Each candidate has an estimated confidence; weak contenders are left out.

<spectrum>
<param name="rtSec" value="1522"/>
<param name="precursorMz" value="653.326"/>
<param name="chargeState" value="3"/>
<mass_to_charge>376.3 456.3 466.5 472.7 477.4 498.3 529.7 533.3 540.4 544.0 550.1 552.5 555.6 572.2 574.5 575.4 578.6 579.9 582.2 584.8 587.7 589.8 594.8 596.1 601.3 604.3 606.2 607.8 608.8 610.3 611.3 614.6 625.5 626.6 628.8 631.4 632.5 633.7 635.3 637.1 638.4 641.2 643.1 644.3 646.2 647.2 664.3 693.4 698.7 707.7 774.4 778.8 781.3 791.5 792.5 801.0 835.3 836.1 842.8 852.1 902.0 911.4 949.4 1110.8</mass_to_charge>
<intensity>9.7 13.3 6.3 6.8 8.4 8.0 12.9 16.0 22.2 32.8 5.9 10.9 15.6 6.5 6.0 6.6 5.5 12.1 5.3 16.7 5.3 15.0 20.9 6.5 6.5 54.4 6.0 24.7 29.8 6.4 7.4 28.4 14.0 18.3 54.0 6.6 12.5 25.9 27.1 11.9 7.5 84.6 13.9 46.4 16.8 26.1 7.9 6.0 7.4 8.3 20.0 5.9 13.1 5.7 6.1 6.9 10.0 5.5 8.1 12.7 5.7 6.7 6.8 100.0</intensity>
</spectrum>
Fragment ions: y5 at 533.3, y6 at 646.2, y7 at 774.4, y8 at 911.4, y8^2 at 456.3, y10^2 at 540.4, b4 at 641.2, y12-H3PO4^2 at 610.3, b6-H3PO4 at 781.3, b8-H3PO4 at 949.4, b10-H3PO4^2 at 607.8, b11-H3PO4^2 at 664.3, b9-H3PO4^2 or b3 at 544.0, y13^2 or b12-H3PO4^2 at 707.7
Potential peptides:
1. [TMT6plex]-NSLPAS[Phospho]PAHQLSSSPR: fairly high
Mods: a TMT 6/10/11-plex tag on the N-terminus and phosphorylation on S6
Chemical formula: C77[13C]4H134N24[15N]O29P
Calculated monoisotopic mass: 1956.9621 Da
Matched intensity: 27%
Cleavages seen: 6 of 15
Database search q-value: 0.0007
Species: Homo sapiens
Precursor neutral mass: 1956.956 Da

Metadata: The sample derives from Homo sapiens. The study examines how short (3 h) amino acid withdrawal remodels the phosphoproteome of cytosolic and nuclear fractions of HEK293T cells. Fractionated samples from fed and starved cells were combined by TMT labelling, enriched for phosphopeptides and split into high-pH fractions. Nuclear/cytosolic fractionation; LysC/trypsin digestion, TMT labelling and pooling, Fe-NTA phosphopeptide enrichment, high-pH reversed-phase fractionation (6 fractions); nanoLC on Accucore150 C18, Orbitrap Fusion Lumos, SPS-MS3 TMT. Protein digestion was performed with trypsin. Setup: Orbitrap Fusion Lumos, CID. Fragment masses are of low resolution, good to about 0.5 m/z.